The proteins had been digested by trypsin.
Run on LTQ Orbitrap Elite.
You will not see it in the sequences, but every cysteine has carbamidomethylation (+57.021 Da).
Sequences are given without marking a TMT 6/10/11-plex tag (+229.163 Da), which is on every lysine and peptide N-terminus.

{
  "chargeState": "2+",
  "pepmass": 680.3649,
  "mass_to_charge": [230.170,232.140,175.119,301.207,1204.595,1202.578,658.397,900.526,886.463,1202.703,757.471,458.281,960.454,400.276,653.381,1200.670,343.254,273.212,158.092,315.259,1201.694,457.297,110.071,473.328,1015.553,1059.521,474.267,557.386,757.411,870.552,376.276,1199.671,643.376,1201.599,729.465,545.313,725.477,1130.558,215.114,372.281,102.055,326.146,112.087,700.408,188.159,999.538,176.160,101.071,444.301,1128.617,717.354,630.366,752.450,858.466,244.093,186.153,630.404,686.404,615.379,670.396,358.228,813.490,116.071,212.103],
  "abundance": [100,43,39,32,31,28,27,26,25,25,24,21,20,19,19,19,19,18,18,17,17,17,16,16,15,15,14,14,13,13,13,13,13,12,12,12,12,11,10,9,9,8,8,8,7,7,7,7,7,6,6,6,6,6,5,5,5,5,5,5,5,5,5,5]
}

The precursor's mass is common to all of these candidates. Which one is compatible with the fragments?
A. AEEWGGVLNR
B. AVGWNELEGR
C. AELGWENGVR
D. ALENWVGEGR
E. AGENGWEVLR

Candidate B. Per candidate, the matched b and y ions number 3 for A, 12 for B, 3 for C, 5 for D and 4 for E.

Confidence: 0.99
Peak identities: 175.119 (y1), 232.140 (y2), 474.267 (y4), 717.354 (y6), 960.454 (y8), 1059.521 (y9), 301.207 (b1), 400.276 (b2), 457.297 (b3), 643.376 (b4), 886.463 (b6), 999.538 (b7), 158.092 (y1-NH3), 215.114 (y2-NH3), 273.212 (a1), 372.281 (a2), 615.379 (a4), 858.466 (a6), 102.055 (immonium E), 112.087 (immonium R-NH3), 230.170 (whole tag)